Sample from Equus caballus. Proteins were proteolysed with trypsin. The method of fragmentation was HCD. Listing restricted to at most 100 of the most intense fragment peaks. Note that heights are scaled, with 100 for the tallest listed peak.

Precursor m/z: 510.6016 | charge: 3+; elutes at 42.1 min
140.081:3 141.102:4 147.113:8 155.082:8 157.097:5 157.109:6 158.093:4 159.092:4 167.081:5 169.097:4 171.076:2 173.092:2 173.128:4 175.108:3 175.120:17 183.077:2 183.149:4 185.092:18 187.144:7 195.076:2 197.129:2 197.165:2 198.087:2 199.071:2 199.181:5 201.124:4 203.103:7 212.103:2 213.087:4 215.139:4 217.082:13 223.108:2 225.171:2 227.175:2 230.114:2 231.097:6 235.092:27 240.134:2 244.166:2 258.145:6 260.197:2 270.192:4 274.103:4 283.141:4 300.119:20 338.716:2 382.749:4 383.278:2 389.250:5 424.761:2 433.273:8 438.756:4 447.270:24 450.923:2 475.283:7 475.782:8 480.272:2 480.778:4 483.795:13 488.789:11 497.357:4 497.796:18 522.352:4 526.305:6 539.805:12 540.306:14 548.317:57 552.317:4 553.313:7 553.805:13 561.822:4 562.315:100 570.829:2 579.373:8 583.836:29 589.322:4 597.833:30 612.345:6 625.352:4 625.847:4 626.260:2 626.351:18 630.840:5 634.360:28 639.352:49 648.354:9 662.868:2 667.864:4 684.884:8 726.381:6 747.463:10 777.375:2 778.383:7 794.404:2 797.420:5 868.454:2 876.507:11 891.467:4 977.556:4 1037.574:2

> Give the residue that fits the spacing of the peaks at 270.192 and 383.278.
Observed difference: 113.086. Matching residue: leucine or isoleucine (L/I). Residue mass: 113.084.

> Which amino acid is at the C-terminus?
Aspartate, symbol D.

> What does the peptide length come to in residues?
The peptide is 14 residues long.

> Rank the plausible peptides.
RLIRGPAETEATTD - very high, 99%

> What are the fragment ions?
b10^2 = 562.315, b12-H2O^2 = 639.352, b11^2 = 597.833, y2 = 235.092, b8^2 = 447.270, int(TT-H2O) = 185.092, b9^2 = 497.796, b10-NH3^2 = 553.805, y2-H2O = 217.082, b9-H2O^2 = 488.789, b8-NH3 = 876.507, b7-NH3 = 747.463, b12^2 = 648.354, b5-NH3 = 579.373, int(GP) = 155.082, b10-H2O^2 = 553.313, int(TT) = 203.103, int(ET) = 231.097, int(LI-CO) = 199.181, int(ET-H2O) = 213.087, b4-NH3 = 522.352, b2 = 270.192, b9-NH3 = 977.556, b11-NH3^2 = 589.322, int(PA-CO) = 141.102, b8-NH3^2 = 438.756, b7^2 = 382.749, int(PA) = 169.097, int(TT-CO) = 175.108, b6-NH3^2 = 338.716, int(AT) = 173.092, b3 = 383.278, int(LI) = 227.175

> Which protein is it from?
Twinfilin-1 (TWF1, A0A5F5PI93), residues 378 to 391.

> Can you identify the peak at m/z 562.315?
That's b10^2 at m/z 562.315, in other words the first 10 residues (RLIRGPAETE), charge 2+.

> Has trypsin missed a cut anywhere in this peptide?
Cleavage was missed after R1 and R4, for a total of 2.

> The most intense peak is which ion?
Ion: b10^2. m/z: 562.315. Corresponds to the first 10 residues (RLIRGPAETE), charge 2+.